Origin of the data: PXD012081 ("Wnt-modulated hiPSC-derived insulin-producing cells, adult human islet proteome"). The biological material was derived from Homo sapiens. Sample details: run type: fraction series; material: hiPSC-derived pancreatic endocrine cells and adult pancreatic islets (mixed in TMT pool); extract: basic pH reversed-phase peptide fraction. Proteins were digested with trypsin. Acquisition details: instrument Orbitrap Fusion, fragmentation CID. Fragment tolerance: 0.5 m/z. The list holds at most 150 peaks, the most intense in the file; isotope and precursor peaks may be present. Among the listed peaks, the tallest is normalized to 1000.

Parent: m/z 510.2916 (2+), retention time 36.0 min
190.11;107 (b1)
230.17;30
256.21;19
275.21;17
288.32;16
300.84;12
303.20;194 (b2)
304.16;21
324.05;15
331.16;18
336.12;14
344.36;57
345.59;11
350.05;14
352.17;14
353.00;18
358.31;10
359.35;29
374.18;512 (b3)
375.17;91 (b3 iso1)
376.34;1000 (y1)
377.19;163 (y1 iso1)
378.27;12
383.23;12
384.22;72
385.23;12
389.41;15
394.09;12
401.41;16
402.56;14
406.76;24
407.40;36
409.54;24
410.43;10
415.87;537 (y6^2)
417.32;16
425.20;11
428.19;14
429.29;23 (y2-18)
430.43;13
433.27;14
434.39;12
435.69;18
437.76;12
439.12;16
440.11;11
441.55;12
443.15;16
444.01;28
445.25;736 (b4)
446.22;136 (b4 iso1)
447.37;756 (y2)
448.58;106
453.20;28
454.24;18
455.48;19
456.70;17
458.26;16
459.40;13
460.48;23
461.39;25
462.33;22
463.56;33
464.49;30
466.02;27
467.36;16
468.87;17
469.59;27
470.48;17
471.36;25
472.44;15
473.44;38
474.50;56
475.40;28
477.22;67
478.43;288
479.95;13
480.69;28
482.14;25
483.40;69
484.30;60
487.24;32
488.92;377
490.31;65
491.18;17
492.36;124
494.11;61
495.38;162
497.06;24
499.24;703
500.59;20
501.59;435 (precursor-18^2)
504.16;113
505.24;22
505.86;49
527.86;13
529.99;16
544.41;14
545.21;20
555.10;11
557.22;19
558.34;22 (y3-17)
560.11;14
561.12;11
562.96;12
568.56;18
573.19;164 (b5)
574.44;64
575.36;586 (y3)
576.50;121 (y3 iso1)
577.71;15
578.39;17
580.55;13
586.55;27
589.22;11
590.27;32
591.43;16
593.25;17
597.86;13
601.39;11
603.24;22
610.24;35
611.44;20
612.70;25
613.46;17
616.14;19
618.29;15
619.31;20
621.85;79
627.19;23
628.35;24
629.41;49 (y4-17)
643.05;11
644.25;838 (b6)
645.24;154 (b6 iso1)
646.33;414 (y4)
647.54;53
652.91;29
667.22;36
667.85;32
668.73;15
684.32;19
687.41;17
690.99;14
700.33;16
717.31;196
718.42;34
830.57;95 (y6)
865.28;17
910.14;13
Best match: [Acetyl]-M[Oxidation]IAAQAK[TMT6plex]
Confidence: 99%
Elemental formula: C41[13C]4H79N10[15N]O13S; Calculated monoisotopic mass: 1018.5684 Da; Mass error: +0.2 ppm; Bond coverage: 6 of 6; Neutral mass: 1018.569 Da